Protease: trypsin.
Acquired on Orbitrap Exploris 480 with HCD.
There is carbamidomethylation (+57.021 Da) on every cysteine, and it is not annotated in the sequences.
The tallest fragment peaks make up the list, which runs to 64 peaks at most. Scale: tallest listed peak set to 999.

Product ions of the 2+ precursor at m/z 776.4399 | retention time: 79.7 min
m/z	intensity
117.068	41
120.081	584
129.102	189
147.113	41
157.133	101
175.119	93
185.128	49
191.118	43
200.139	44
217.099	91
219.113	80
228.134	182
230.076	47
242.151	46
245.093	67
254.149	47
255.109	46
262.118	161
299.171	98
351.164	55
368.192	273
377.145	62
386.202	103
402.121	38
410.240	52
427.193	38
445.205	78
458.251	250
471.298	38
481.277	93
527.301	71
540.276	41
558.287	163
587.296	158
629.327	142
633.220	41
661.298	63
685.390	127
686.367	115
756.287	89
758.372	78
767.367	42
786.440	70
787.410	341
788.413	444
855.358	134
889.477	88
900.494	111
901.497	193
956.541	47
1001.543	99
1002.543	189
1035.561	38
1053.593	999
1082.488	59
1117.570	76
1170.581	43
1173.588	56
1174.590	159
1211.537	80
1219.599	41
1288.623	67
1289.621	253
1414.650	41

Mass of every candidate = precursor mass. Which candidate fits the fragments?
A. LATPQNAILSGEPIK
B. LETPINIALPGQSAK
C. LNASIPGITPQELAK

C: LNASIPGITPQELAK.

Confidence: 0.99
Interpreted peaks:
  147.113 y1 +K
  685.390 y6
  786.440 y7 +T
  956.541 y9 +GI
  1053.593 y10 +P
  527.301 y10 2+
  228.134 b2 +LN
  299.171 b3 +A
  386.202 b4 +S
  129.102 y1-H2O
  368.192 b4-H2O
  481.277 b5-H2O
  200.139 a2
Likely also present: FNDGDTITVEPWR, charge 2, m/z 775.36; its peaks: y1 175.119, b2 262.118, b3 377.145, y3 458.251, y4 587.296, y5 686.367, y6 787.410, y7 900.494, y8 1001.543, y10 1173.588, y11 1288.623